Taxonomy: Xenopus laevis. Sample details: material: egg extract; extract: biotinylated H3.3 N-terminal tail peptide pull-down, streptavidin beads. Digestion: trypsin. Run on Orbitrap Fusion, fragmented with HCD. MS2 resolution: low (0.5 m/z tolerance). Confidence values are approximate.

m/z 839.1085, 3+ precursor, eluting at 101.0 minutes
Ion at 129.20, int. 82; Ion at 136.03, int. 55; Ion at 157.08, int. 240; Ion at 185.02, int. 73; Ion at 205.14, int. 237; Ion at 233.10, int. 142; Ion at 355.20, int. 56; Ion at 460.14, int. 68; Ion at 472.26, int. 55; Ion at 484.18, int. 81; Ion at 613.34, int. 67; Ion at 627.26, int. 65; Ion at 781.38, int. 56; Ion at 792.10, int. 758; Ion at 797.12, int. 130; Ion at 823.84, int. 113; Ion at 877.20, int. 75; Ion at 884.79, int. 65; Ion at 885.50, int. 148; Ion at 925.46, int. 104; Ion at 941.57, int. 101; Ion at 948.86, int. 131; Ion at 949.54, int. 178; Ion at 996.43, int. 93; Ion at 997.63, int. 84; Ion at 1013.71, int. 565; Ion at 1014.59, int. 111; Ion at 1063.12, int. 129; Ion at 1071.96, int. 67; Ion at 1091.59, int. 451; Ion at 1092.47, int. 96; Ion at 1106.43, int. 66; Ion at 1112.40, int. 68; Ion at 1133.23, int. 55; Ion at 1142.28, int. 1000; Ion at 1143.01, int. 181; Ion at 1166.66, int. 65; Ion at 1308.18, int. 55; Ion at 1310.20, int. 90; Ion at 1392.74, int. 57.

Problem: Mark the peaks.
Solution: 136.03 immonium Y; 157.08 y1-H2O; 233.10 b2; 484.18 y4; 613.34 y5; 792.10 y14^2+; 884.79 y15^2+; 925.46 y8; 948.86 y16^2+; 996.43 y9; 1013.71 y17^2+; 1063.12 y18^2+; 1091.59 y19^2+; 1133.23 y20-H2O^2+; 1142.28 y20^2+; 1166.66 y11

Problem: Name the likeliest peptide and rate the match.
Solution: TMTGVEQWPYRAVAQALEVIPR 99%